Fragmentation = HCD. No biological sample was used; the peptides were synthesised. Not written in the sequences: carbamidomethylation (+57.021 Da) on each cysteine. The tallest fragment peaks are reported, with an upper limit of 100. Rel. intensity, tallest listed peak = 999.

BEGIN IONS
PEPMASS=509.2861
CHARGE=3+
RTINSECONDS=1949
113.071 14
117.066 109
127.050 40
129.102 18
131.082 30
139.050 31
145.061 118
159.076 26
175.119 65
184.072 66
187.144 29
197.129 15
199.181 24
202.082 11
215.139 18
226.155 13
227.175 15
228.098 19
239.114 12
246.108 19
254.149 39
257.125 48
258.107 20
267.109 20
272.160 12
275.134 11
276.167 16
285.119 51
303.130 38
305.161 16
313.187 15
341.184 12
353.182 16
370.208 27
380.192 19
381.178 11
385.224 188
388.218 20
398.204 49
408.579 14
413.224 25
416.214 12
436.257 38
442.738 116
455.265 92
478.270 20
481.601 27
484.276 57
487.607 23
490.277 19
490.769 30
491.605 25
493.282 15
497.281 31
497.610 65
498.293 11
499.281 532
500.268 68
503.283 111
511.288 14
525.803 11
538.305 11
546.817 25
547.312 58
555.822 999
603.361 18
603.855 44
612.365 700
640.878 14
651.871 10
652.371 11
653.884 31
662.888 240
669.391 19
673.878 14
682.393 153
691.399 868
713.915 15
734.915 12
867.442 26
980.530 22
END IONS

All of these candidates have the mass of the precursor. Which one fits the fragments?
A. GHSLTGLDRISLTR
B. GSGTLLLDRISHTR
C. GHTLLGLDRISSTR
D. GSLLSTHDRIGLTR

B = GSGTLLLDRISHTR. Match counts for b and y ions: 3 for A, 15 for B, 3 for C and 6 for D.

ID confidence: 0.99
Peak annotations:
175.12  y1
276.17  y2
413.22  y3
385.22  y6(2+)
442.74  y7(2+)
499.28  y8(2+)
555.82  y9(2+)
612.37  y10(2+)
662.89  y11(2+)
691.40  y12(2+)
734.92  y13(2+)
145.06  b2
202.08  b3
303.13  b4
416.21  b5
867.44  y7-17
980.53  y8-17
490.28  y8-18(2+)
490.77  y8-17(2+)
546.82  y9-18(2+)
547.31  y9-17(2+)
603.36  y10-18(2+)
603.86  y10-17(2+)
653.88  y11-18(2+)
682.39  y12-18(2+)
127.05  b2-18
184.07  b3-18
285.12  b4-18
398.20  b5-18
511.29  b6-18
117.07  a2
275.13  a4
388.22  a5
503.28  precursor-18(3+)
131.08  int(GT-28)
159.08  int(GT)
187.14  int(TL-28)
197.13  int(TL-18)
199.18  int(LL-28)
215.14  int(TL)
227.18  int(LL)
228.10  int(SGT-18)
239.11  int(HT)
246.11  int(SGT)
254.15  int(GTL-18)
272.16  int(GTL)